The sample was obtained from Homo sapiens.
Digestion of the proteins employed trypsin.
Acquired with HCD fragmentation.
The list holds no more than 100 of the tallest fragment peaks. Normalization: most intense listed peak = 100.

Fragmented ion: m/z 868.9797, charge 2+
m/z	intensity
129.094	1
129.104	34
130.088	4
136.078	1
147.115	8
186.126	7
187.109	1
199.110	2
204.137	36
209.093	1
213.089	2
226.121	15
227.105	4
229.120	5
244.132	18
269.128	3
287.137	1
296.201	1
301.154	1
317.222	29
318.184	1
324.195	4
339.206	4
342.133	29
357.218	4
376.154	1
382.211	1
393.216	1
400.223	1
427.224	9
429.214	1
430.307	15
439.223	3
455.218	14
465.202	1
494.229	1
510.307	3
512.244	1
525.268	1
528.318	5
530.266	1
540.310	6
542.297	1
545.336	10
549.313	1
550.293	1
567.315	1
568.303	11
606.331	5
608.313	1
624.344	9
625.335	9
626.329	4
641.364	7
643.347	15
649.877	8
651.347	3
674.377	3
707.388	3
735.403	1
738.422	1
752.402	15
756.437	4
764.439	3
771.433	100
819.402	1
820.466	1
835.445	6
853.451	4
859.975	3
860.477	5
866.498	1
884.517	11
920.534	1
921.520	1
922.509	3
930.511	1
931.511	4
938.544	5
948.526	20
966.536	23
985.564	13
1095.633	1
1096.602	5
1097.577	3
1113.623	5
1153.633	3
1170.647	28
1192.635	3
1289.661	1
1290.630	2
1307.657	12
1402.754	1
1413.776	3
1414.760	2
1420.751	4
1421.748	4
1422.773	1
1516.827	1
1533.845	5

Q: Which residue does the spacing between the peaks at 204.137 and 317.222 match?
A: Spacing 113.085 -> leucine or isoleucine (L/I), residue mass 113.084.

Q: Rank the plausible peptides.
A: (-17.03)-QVIDKGQTIPEDILGK (confident, 99%)

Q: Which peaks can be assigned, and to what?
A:
- y7, 771.43
- y2, 204.14
- y1-18, 129.10
- y3, 317.22
- int(PED), 342.13
- y11, 1170.65
- b9, 966.54
- b9-18, 948.53
- int(DK), 244.13
- b7, 752.40
- y4, 430.31
- int(IPED), 455.22
- y9, 985.56
- b12, 1307.66
- y8, 884.52
- int(PEDIL), 568.30
- y5, 545.34
- b6, 624.34
- b8^2, 427.22
- y1, 147.12
- y12^2, 649.88
- y12-17^2, 641.36
- y2-18, 186.13
- b8-18, 835.45
- int(ID), 229.12
- b6-18, 606.33
- b14, 1533.85
- y10, 1113.62
- p-17^2, 860.48
- y10-17, 1096.60
- a9, 938.54
- y1-17, 130.09
- b13 isotope, 1421.75
- b3, 324.20
- b13, 1420.75
- b8, 853.45
- int(PE), 227.11
- int(IDK), 357.22
- b4, 439.22
- y13, 1413.78
- p-18^2, 859.98
- y11-17, 1153.63
- b11, 1192.64
- y13^2, 707.39
- int(GQT-18), 269.13
- y6, 674.38
- b12-17, 1290.63
- int(PE-28), 199.11
- y2-17, 187.11
- a3, 296.20
- b5-17, 550.29
- b12-18, 1289.66
- int(DKG), 301.15
- int(GQT), 287.14
- b5-18, 549.31
- int(GQTI), 400.22
- int(PE-18), 209.09
- b5, 567.32
- int(DKGQ), 429.21

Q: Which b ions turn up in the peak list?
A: b3, b4, b5, b6, b7, b8, b9, b11, b12, b13 and b14.

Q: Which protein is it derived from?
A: Dual specificity mitogen-activated protein kinase kinase 6 (MAP2K6, P52564), residues 142 to 157.